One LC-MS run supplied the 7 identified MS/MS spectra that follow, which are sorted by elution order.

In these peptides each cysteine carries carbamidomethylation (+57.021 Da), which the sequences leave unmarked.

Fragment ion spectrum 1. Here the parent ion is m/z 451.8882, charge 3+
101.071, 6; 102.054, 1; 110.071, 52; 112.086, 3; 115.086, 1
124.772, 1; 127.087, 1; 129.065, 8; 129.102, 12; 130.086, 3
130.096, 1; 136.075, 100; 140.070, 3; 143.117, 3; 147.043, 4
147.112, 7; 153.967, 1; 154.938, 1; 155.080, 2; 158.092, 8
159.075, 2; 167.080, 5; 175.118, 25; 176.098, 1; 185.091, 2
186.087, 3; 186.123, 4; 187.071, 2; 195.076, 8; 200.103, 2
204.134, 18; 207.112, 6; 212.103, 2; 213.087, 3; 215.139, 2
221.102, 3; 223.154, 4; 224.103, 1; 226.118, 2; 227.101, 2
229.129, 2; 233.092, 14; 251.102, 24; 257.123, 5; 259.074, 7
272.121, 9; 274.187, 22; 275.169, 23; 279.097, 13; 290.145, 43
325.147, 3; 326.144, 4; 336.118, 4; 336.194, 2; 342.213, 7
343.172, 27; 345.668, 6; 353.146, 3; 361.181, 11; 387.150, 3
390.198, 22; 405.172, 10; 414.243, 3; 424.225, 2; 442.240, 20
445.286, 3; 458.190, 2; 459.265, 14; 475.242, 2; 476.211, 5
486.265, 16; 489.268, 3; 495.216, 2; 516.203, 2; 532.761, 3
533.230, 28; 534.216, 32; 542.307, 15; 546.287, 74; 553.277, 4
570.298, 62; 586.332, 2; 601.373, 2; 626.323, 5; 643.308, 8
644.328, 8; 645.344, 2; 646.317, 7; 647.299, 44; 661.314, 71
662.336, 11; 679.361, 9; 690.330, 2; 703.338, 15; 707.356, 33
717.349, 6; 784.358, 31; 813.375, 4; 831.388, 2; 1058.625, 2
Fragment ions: y1 +R (175.118) | y2 +D (290.145) | y3 +D (405.172) | y4 +E (534.216) | y5 +L (647.299) | y6 +H (784.358) | b3 +RAD (343.172) | b4 +V (442.240) | b5 +Q (570.298) | b6 +H (707.356) | b8(2+) +LE (475.242) | b9(2+) +D (532.761) | y1-NH3 (158.092) | y4-H2O (516.203) | b3-NH3 (326.144) | b4-H2O (424.225) | b5-NH3 (553.277) | b6-NH3 (690.330) | b6-NH3(2+) (345.668) | a4 (414.243) | a5 (542.307) | a6 (679.361) | int HLED (495.216) | imm(Q) (101.071) | imm(E) (102.054) | imm(H) (110.071) | imm(R-NH3) (112.086)
Peptide call: RADVQHLEDDR [0.99]

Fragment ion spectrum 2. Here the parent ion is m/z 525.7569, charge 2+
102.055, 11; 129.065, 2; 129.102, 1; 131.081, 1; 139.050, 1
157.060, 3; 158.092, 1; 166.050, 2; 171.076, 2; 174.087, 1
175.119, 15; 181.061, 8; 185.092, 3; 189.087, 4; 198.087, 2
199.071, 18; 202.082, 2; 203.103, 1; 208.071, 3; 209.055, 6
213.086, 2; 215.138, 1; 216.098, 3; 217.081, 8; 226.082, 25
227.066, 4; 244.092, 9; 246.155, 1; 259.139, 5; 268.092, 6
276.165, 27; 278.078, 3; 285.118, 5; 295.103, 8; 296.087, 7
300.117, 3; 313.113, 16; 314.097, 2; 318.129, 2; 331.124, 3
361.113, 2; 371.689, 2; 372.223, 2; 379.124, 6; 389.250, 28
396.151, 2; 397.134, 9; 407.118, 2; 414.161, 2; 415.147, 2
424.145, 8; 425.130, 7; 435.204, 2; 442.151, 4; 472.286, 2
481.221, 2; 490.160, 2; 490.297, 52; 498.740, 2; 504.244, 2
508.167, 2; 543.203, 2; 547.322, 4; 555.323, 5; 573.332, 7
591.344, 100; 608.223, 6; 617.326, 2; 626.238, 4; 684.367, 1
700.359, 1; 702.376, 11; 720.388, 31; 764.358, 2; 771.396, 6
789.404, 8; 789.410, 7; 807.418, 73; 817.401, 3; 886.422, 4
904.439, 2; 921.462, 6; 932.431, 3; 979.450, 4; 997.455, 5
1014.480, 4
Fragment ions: y1 +R (175.119) | y2 +T (276.165) | y3 +L (389.250) | y4 +T (490.297) | y5 +T (591.344) | y6 +E (720.388) | y7 +S (807.418) | y8 +N (921.462) | b2 +EN (244.092) | b3 +S (331.124) | y1-NH3 (158.092) | y2-NH3 (259.139) | y3-NH3 (372.223) | y4-H2O (472.286) | y5-H2O (573.332) | y6-H2O (702.376) | y7-H2O (789.410) | y8-NH3 (904.439) | b2-H2O (226.082) | b2-NH3 (227.066) | b3-H2O (313.113) | b3-NH3 (314.097) | b4-H2O (442.151) | b5-H2O (543.203) | a1 (102.055) | a2 (216.098) | int NS-CO (174.087) | int TT-H2O (185.092) | int SE-CO (189.087) | int SE-H2O (199.071) | int NS (202.082) | int TT (203.103) | int TL (215.138) | int SE (217.081) | int SET-H2O (300.117) | int SET (318.129)
Peptide call: ENSETTLTR [0.99]

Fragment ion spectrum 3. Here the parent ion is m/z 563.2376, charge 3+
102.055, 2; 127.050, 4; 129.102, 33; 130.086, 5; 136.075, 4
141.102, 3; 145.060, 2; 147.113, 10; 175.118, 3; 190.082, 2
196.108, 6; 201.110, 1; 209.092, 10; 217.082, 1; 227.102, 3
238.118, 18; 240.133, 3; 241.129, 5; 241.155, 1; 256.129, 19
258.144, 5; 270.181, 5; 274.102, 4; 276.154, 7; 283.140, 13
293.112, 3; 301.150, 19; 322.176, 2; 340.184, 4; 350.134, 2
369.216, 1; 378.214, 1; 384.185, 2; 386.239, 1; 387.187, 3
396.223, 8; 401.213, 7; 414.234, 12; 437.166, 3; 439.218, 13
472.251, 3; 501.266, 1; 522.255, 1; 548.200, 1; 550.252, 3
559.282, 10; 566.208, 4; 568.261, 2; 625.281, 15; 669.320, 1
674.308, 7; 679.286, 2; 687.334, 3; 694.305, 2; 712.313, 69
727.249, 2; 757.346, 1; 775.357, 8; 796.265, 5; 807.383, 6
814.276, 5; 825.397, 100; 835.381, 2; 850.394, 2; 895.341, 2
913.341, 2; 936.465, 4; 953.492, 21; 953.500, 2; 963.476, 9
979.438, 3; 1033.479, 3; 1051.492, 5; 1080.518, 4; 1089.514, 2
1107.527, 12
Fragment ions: y1 +R (175.118) | y3 +PE (401.213) | y3(2+) (201.110) | y4 +A (472.251) | y5 +S (559.282) | y6 +D (674.308) | y7 +T (775.357) | b7 (727.249) | b8 +S (814.276) | b9 +V (913.341) | y3-NH3 (384.185) | y7-H2O (757.346) | b8-H2O (796.265) | b9-H2O (895.341) | imm(E) (102.055)
Peptide call: ADGDHCASVTDSAPER [0.90]

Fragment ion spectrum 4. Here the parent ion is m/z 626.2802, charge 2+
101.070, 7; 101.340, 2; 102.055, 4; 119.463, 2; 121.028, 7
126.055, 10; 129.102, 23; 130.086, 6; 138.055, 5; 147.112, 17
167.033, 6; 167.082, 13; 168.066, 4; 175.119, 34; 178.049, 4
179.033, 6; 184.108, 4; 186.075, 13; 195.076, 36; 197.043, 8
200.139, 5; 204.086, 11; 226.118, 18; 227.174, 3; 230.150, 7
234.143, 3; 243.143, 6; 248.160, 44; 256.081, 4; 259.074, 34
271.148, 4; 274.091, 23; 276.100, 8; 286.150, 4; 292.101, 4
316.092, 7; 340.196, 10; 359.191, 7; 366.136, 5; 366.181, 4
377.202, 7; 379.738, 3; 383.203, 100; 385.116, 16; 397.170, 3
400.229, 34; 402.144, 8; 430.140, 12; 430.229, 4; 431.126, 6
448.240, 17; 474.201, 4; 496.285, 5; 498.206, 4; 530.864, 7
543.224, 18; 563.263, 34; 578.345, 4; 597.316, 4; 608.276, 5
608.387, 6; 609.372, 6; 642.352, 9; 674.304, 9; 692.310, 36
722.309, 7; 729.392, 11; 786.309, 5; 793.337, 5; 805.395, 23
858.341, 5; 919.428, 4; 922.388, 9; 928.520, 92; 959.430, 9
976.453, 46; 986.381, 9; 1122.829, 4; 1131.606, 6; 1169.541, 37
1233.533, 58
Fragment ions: y1 +K (147.112) | y2 +T (248.160) | y3 +E (377.202) | y4 +A (448.240) | y5 +D (563.263) | y6 +E (692.310) | y7 +L (805.395) | y8 +N (919.428) | y9 +G (976.453) | b2 +QM[+15.9949] (276.100) | y1-H2O (129.102) | y1-NH3 (130.086) | y2-H2O (230.150) | y3-H2O (359.191) | y4-H2O (430.229) | y6-H2O (674.304) | y9-NH3 (959.430) | b2-NH3 (259.074) | b3-NH3 (316.092) | b4-NH3 (430.140) | b5-NH3 (543.224) | b7-H2O (786.309) | b9-H2O (986.381) | a1 (101.070) | imm(E) (102.055)
Peptide call: QM[+15.9949]GNLEDAETK [0.99]

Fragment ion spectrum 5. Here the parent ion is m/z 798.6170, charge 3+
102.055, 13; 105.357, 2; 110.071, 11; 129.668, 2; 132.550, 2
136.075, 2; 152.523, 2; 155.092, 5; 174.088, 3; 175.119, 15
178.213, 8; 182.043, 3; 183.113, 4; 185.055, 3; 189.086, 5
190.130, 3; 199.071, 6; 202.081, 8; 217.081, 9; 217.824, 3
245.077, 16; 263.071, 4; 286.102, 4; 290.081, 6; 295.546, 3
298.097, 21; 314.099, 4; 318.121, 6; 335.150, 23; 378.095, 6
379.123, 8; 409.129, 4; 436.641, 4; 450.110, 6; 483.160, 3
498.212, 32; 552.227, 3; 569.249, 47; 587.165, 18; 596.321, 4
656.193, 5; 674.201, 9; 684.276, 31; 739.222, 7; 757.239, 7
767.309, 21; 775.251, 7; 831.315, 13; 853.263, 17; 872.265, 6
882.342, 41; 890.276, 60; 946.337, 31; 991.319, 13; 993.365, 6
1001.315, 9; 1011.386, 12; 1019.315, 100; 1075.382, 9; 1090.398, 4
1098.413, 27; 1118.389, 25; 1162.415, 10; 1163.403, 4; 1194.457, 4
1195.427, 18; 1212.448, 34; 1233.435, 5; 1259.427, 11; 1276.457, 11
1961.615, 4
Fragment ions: y1 +R (175.119) | y2 +C (335.150) | y3 +Y (498.212) | y4 +A (569.249) | y5 +D (684.276) | y6 +M[+15.9949] (831.315) | y7 +D (946.337) | y8 +E (1075.382) | y9 +S (1162.415) | y10 +N (1276.457) | b2 +HC (298.097) | b4 +EC (587.165) | b5 +S (674.201) | b6 +T (775.251) | b7 +D (890.276) | b8 +E (1019.315) | b9 +V (1118.389) | y2-NH3 (318.121) | y4-NH3 (552.227) | y6-CH4SO (767.309) | y7-CH4SO (882.342) | y8-CH4SO (1011.386) | y9-CH4SO (1098.413) | y10-NH3 (1259.427) | b3-H2O (409.129) | b5-H2O (656.193) | b6-H2O (757.239) | b6-H2O(2+) (379.123) | b7-H2O (872.265) | b7-H2O(2+) (436.641) | b8-H2O (1001.315) | a8 (991.319) | a9 (1090.398) | int NS-CO (174.088) | int ST (189.086) | int TD-H2O (199.071) | int NS (202.081) | int TD (217.081) | int DE (245.077) | int DM[+15.9949] (263.071) | int CE (290.081) | int DM[+15.9949]D (378.095) | int CEC (450.110) | imm(E) (102.055) | imm(H) (110.071) | imm(Y) (136.075)
Peptide call: HCECSTDEVNSEDM[+15.9949]DAYCR [0.99]

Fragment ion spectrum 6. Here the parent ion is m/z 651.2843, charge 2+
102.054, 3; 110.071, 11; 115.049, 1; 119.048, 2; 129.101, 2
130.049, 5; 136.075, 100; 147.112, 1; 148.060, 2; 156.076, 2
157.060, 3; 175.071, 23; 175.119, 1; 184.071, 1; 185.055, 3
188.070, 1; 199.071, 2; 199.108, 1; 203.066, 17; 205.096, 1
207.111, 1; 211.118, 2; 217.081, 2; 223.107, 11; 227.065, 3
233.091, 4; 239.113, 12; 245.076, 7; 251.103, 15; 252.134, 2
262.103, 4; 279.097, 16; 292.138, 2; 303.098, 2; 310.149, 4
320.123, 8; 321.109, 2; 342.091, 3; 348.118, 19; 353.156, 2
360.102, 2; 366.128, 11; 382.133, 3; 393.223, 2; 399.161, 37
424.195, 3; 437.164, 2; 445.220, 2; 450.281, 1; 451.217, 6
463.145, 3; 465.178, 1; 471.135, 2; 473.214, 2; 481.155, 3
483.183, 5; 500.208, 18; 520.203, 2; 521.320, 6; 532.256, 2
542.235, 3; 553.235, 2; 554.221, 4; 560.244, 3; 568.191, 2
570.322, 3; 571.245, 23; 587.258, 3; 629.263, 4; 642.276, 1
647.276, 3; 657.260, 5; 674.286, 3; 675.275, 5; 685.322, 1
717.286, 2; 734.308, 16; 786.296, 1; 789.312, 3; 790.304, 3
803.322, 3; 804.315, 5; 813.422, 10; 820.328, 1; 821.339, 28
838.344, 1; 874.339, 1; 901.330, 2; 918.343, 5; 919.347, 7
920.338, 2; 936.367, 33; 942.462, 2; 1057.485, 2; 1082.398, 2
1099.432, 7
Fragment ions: y1 +K (147.112) | y3 +FR (450.281) | y4 +A (521.320) | y6 +YE (813.422) | y7 +E (942.462) | y8 +D (1057.485) | b2 +ED (245.076) | b3 +D (360.102) | y1-H2O (129.101) | b2-H2O (227.065) | b3-H2O (342.091) | b4-H2O (471.135) | a1 (102.054) | a2 (217.081) | precursor-H2O(2+) (642.276) | imm(Y) (136.075)
Peptide call: EDDEYEAFRK [0.99]

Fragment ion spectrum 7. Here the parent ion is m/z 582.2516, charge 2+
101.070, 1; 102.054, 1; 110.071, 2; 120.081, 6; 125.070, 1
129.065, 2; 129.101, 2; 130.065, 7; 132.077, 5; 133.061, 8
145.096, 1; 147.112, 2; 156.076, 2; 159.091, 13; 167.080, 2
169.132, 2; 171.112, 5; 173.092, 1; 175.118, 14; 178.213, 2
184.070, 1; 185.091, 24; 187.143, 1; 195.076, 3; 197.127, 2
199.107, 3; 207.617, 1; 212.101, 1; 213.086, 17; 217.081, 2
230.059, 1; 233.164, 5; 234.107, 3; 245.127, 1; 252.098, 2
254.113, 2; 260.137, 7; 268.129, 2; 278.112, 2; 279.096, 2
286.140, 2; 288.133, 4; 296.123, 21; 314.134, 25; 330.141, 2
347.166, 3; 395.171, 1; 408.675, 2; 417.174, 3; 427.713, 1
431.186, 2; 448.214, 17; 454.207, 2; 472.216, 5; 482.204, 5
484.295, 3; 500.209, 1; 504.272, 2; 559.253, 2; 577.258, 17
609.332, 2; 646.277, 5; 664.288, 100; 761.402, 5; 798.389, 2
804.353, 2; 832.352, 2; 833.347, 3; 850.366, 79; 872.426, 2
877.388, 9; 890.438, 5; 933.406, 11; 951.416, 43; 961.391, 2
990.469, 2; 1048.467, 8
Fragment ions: y1 +R (175.118) | y3 +GD (347.166) | y4 +T (448.214) | y5 +E (577.258) | y6 +S (664.288) | y7 +W (850.366) | y8 +T (951.416) | y9 +P (1048.467) | b2 +DP (213.086) | b3 +T (314.134) | b4 +W (500.209) | y3-NH3 (330.141) | y4-NH3 (431.186) | y6-H2O (646.277) | y7-H2O (832.352) | y7-NH3 (833.347) | y7-NH3(2+) (417.174) | y8-H2O (933.406) | b2-H2O (195.076) | b3-H2O (296.123) | b4-H2O (482.204) | a2 (185.091) | a3 (286.140) | a4 (472.216) | int PT-CO (171.112) | int PT (199.107) | int SE (217.081) | int TW-CO (260.137) | int TW (288.133) | imm(E) (102.054) | imm(W) (159.091)
Peptide call: DPTWSETGDR [0.99]

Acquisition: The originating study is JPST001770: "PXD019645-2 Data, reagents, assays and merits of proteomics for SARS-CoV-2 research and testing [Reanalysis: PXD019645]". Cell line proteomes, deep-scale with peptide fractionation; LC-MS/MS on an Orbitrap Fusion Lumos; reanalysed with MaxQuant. Cleavage enzyme: trypsin. The mass spectrometer was Orbitrap Fusion Lumos.